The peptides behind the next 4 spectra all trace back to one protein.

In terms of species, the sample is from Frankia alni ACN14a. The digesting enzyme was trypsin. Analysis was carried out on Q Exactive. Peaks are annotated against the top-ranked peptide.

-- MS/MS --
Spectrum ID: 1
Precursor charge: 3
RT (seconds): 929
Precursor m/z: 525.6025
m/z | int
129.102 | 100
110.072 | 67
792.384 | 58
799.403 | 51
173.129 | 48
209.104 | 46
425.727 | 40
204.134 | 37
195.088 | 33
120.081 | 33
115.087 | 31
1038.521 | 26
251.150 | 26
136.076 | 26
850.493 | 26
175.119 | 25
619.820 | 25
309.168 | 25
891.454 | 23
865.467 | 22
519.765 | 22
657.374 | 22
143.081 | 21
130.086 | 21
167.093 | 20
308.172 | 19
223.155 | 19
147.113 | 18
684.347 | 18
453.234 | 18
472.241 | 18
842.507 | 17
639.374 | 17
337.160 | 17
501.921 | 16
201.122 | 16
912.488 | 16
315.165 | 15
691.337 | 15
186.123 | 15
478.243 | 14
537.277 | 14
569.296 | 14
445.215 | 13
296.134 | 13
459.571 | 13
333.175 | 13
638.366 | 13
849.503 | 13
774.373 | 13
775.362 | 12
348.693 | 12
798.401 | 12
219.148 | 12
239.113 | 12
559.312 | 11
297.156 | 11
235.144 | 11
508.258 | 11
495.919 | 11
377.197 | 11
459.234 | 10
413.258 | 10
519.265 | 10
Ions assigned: Imm-H (110.072), a2 (115.087), Imm-F (120.081), y1-H2O (129.102), y1-NH3 (130.086), b2 (143.081), y1 (147.113), y3 2+ (167.093), y2-H2O (186.123), y2 (204.134), internal-GHT (296.134), a4 (309.168), y3-H2O (315.165), y3 (333.175), b4 (337.160), y12 3+ (459.234), y12 3+ 13C (459.571), y13 3+ (478.243), y14 3+ (501.921), b6-H2O (519.265), y9 2+ (519.765), b6 (537.277), y10 2+ (569.296), y11 2+ (619.820), b7 (684.347), y6 (691.337), y7-H2O (774.373), y7-NH3 (775.362), y7 (792.384), y8 (891.454), y9 (1038.521)
Best candidate: AAGHTVFVTSRDEGK
How sure: very strong
Other possibilities: none close

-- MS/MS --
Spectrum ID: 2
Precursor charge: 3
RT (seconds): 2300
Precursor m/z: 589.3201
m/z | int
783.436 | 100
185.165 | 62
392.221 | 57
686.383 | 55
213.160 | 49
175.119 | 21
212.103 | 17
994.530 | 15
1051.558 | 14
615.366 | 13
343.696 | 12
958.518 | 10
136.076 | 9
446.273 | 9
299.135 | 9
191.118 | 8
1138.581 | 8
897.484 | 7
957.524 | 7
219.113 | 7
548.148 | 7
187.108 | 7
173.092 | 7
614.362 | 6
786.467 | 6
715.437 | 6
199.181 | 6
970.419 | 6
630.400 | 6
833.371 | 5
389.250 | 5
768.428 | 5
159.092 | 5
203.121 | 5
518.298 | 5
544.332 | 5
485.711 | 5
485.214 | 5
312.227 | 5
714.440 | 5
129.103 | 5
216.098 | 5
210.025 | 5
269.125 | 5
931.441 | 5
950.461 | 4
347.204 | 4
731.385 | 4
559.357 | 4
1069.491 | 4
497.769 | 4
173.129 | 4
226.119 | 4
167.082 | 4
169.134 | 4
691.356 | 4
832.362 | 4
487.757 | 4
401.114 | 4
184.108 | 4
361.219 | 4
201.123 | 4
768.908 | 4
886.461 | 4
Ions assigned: internal-AT (173.092), y1 (175.119), internal-PN-CO (184.108), a2 (185.165), internal-VS (187.108), internal-PN (212.103), b2 (213.160), internal-SGA (216.098), internal-GPN (269.125), b3 (312.227), y6 2+ (343.696), y3 (389.250), y7 2+ (392.221), y9 2+ (497.769), y4 (518.298), y6 (686.383), y7 (783.436), y8 (897.484), y9 (994.530), y10 (1051.558), y11 (1138.581)
Best candidate: IVVSGATSGPNPPAELTR
How sure: very strong
Other possibilities: none close

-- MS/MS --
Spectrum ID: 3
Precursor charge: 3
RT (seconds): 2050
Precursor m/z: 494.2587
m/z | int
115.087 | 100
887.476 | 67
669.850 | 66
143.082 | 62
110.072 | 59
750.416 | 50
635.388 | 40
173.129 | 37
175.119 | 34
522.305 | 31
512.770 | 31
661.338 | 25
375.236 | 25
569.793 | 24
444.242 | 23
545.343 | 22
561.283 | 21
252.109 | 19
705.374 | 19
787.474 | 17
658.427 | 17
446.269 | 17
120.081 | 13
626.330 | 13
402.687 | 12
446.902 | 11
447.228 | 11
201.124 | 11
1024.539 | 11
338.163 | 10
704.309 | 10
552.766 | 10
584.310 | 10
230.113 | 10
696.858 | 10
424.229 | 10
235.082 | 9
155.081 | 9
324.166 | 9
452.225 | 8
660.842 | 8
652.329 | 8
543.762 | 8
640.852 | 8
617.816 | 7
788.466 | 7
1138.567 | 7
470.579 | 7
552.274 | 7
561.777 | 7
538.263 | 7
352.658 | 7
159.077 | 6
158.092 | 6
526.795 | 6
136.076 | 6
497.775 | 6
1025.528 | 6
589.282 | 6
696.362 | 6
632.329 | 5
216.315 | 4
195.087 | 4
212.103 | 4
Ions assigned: Imm-H (110.072), a2 (115.087), Imm-F (120.081), b2 (143.082), y1-NH3 (158.092), internal-AS (159.077), internal-SL-CO (173.129), y1 (175.119), internal-SL (201.124), b3-H2O (212.103), b3 (230.113), internal-NH (252.109), y3 (375.236), y7 2+ (444.242), y11 3+ (446.902), internal-SLNH (452.225), y12 3+ (470.579), y8 2+ (512.770), y4 (522.305), y9-NH3 2+ (561.283), y9 2+ (569.793), y10-NH3 2+ (617.816), y10 2+ (626.330), y5 (635.388), y11-H2O 2+ (660.842), y11-NH3 2+ (661.338), y11 2+ (669.850), y12-H2O 2+ (696.362), y12-NH3 2+ (696.858), y12 2+ (705.374), y6 (750.416), y7 (887.476), y8 (1024.539), y9 (1138.567)
Best candidate: AASLNHHDLFSLR
How sure: very strong
Other possibilities: none close

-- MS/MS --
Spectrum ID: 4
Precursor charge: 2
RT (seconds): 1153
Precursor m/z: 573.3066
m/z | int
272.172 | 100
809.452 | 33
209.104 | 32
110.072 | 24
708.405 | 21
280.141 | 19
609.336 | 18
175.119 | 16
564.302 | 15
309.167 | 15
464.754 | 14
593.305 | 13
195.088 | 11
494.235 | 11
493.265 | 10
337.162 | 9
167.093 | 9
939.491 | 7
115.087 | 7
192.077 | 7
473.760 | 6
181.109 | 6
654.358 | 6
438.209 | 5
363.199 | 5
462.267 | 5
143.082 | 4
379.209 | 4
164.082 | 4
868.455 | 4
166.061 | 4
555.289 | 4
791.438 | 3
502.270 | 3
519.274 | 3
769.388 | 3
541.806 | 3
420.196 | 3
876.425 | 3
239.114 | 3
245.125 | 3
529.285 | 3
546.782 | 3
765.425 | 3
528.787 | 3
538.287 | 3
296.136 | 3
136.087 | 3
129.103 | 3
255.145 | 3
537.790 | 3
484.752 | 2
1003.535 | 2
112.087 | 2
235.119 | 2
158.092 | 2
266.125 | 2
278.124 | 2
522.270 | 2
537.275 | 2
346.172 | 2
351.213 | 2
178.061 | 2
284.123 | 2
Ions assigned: Imm-H (110.072), Imm-R-NH3 (112.087), a2 (115.087), b2 (143.082), y1-NH3 (158.092), internal-GH-CO (167.093), y1 (175.119), internal-GH (195.088), internal-HT (239.114), y2-NH3 (245.125), internal-AGH (266.125), internal-GHT-H2O (278.124), internal-GHT (296.136), a4 (309.167), b4 (337.162), y3-NH3 (346.172), y3 (363.199), b5-H2O (420.196), b5 (438.209), y4 (462.267), y8-H2O 2+ (464.754), y8 2+ (473.760), y9-H2O 2+ (493.265), y9 2+ (502.270), y10-H2O 2+ (528.787), y10-H2O 2+ 13C (529.285), b6 (537.275), y10 2+ (537.790), y10 2+ 13C (538.287), parent-H2O 2+ (564.302), y5 (609.336), y6 (708.405), y7-H2O (791.438), y7 (809.452), y9 (1003.535)
Best candidate: AAGHTVFVTSR
How sure: very strong
Other possibilities: none close

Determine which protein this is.
Zinc-containing alcohol dehydrogenase (FRAAL5983, Q0RD65).

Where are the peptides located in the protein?
AASLNHHDLFSLR (39-51), AAGHTVFVTSR (181-191), AAGHTVFVTSRDEGK (181-195), IVVSGATSGPNPPAELTR (243-260).

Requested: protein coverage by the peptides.
Together they cover 46 out of 324 residues (14%).